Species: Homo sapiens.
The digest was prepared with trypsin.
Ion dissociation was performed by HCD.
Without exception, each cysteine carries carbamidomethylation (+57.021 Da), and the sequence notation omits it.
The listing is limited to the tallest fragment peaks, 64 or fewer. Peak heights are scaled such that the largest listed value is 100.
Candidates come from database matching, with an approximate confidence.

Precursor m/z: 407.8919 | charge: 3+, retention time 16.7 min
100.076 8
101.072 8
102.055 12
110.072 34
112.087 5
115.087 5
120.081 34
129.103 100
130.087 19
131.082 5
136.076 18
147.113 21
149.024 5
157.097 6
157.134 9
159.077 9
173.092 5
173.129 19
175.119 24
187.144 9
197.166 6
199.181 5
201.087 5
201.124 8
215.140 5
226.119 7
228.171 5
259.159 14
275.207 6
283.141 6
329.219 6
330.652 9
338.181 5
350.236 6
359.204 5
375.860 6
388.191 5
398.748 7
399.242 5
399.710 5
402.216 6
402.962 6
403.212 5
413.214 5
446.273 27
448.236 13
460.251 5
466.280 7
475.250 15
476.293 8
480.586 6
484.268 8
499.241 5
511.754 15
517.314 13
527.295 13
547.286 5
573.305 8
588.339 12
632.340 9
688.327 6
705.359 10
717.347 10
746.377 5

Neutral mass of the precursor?
The calculation (m/z − 1.00728) × 3 returns 1220.654 Da.

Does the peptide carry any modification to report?
No modification to report.

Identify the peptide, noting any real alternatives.
KSLFNDAGNKK
Confidence: 0.99
Runners-up: none in contention

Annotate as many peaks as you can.
| m/z | ion |
|---|---|
| 147.113 | y(1) |
| 275.207 | y(2) |
| 446.273 | y(4) |
| 517.314 | y(5) |
| 259.159 | y(5)^2 |
| 632.340 | y(6) |
| 746.377 | y(7) |
| 547.286 | y(10)^2 |
| 329.219 | b(3) |
| 476.293 | b(4) |
| 705.359 | b(6) |
| 129.103 | y(1)-H2O |
| 130.087 | y(1)-NH3 |
| 573.305 | b(5)-NH3 |
| 688.327 | b(6)-NH3 |
| 402.216 | precursor-NH3^3 |
| 120.081 | immonium F |

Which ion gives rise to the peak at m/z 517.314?
m/z 517.314 is labelled y(5), which refers to the last 5 residues (AGNKK), charge 1+.